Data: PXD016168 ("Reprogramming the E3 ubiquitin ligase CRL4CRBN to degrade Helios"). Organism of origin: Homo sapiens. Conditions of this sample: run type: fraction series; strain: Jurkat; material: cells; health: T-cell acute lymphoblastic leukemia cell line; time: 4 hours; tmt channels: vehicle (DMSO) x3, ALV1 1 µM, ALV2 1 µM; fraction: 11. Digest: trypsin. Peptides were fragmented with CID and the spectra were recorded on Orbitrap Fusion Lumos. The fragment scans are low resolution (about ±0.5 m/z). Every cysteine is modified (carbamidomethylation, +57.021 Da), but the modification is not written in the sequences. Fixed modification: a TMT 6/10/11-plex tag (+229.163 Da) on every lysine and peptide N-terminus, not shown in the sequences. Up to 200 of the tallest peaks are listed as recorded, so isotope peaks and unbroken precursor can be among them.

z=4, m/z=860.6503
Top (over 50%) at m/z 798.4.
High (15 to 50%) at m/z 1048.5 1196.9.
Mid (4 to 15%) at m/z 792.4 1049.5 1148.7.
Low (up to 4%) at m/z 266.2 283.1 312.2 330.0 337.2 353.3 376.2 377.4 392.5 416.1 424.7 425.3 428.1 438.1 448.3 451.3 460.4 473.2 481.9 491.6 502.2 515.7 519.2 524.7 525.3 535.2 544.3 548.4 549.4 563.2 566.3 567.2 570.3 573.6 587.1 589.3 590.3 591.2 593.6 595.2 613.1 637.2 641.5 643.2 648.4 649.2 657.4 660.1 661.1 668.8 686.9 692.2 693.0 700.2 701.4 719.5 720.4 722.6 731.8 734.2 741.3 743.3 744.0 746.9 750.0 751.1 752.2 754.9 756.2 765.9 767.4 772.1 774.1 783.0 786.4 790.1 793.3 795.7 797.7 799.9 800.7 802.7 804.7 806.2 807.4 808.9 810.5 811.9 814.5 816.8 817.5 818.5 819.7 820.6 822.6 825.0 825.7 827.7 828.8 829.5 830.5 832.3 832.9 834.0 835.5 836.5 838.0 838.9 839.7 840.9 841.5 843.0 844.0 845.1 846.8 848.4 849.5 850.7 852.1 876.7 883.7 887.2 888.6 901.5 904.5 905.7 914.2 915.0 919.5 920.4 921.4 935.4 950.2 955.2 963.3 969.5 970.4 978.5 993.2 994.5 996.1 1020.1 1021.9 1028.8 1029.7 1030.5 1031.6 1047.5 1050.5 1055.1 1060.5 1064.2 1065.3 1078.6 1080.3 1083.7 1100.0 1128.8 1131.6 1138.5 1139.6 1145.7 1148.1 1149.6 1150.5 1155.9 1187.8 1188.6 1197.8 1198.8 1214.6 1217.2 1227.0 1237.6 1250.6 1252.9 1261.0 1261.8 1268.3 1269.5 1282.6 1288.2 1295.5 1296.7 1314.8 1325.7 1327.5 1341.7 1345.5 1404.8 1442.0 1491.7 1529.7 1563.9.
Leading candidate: CEAEEAEPPAATQPQTSETQTSHLPESER
Confidence in the match: 0.90
Monoisotopic mass: 3438.5684 Da; Error: +1.1 ppm; Share of listed intensity explained: 74%; Cleavages seen: 6 of 28; From protein: Apoptotic chromatin condensation inducer in the nucleus (ACIN1, Q9UKV3); Location: 733-761; Taxon: Homo sapiens
Peak identities: y22³⁺ at 798.4, b7 at 1048.5, y22²⁺ at 1196.9, b7 isotope at 1049.5, y16²⁺ at 914.2, b6²⁺ at 460.4, y18²⁺ at 1028.8, y21²⁺ at 1148.1, b5 at 848.4, b5 isotope at 849.5